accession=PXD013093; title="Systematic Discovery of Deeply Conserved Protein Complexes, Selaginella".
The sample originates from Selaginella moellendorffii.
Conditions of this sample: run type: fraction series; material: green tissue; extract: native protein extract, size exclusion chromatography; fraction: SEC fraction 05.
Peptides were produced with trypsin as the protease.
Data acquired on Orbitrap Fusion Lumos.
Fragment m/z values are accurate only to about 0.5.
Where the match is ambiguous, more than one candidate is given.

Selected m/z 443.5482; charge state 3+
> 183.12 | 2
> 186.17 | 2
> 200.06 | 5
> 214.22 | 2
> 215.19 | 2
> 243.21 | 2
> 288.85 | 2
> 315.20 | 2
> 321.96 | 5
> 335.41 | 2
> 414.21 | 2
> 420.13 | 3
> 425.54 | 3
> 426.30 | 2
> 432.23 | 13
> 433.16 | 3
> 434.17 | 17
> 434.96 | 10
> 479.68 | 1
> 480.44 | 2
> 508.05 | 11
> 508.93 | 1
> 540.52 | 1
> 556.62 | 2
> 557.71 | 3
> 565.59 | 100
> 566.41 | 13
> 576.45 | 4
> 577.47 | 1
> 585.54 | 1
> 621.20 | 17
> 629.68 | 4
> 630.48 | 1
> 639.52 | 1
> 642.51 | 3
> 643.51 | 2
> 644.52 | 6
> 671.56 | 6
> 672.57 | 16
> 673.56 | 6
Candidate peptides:
1) AQDFYKPGSMGK (confidence 0.99)
Mods: none
Molecular formula: C59H89N15O18S
Calculated mass: 1327.6231 Da
Precursor error: -0.2 ppm
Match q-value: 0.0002
Protein's organism: Selaginella moellendorffii
Residues whose order the peaks leave open: F4-K6, P7-S9, M10-K12
Peak annotations: 565.59 is y10 2+, 434.17 is y8 2+ or a4, 508.05 is y9 2+, 576.45 is y6, 629.68 is y11 2+, 288.85 is y6 2+, 335.41 is y3, 315.20 is b3, 577.47 is y6 iso1